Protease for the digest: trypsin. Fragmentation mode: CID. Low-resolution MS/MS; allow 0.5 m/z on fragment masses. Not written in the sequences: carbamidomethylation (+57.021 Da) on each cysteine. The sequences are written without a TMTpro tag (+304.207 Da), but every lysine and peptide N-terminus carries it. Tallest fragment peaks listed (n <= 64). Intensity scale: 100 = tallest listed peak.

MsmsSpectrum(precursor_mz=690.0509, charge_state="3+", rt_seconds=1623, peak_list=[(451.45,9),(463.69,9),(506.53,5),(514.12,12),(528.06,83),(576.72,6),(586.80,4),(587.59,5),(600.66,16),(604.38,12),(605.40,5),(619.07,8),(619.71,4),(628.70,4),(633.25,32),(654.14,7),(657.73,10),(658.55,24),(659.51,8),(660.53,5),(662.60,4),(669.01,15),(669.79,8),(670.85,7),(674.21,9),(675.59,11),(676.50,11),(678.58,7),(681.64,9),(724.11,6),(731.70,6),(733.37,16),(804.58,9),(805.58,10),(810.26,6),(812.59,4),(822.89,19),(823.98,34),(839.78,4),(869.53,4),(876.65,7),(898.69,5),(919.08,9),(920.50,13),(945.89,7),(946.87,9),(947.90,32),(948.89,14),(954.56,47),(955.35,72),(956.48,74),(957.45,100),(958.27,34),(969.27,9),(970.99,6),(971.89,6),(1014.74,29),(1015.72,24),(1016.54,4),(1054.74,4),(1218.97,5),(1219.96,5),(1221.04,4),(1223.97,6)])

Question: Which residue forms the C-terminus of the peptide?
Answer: Arginine (R)

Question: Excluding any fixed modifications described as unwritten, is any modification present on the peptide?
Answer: Modifications to report: none.

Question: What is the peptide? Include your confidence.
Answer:
1. SKTEPLISPGCDR | 95%

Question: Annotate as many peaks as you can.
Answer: 528.06 [b(4)++] | 633.25 [b(6)++] | 947.90 [b(12)++] | 1014.74 [y(9)] | 1015.72 [y(9) iso1] | 733.37 [b(8)++] | 604.38 [y(5)] | 674.21 [y(6)-NH3] | 804.58 [y(7)] | 463.69 [b(3)++] | 810.26 [b(10)++] | 605.40 [y(5) iso1] | 1054.74 [b(4)]

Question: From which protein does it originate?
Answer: Consortin (CNST, Q6PJW8), residues 429 to 441.

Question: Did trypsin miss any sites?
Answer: 1 missed: after K2.

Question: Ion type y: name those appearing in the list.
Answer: y5, y7 and y9.